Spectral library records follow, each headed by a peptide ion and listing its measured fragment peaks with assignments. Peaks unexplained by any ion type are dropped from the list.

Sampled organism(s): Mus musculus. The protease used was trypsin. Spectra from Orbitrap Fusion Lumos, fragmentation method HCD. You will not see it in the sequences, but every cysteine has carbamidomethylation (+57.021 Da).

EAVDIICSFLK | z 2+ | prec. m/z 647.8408
mass=120.080, height=0.12 immonium F
mass=130.086, height=0.09 y1-17
mass=147.112, height=0.20 y1
mass=173.091, height=0.32 a2
mass=183.076, height=0.16 b2-18
mass=201.086, height=0.45 b2
mass=215.102, height=0.16 int. VD
mass=227.175, height=0.09 int. II
mass=282.144, height=0.15 b3-18
mass=328.186, height=0.11 int. VDI
mass=395.137, height=0.13 int. CSF
mass=397.171, height=0.42 b4-18
mass=407.264, height=0.08 y3
mass=415.182, height=0.09 b4
mass=494.298, height=0.15 y4
mass=508.219, height=0.08 int. ICSF
mass=654.328, height=0.57 y5
mass=767.414, height=1.00 y6
mass=880.495, height=0.30 y7
mass=995.524, height=0.74 y8
mass=1094.595, height=0.19 y9
Confidence in the match: 0.99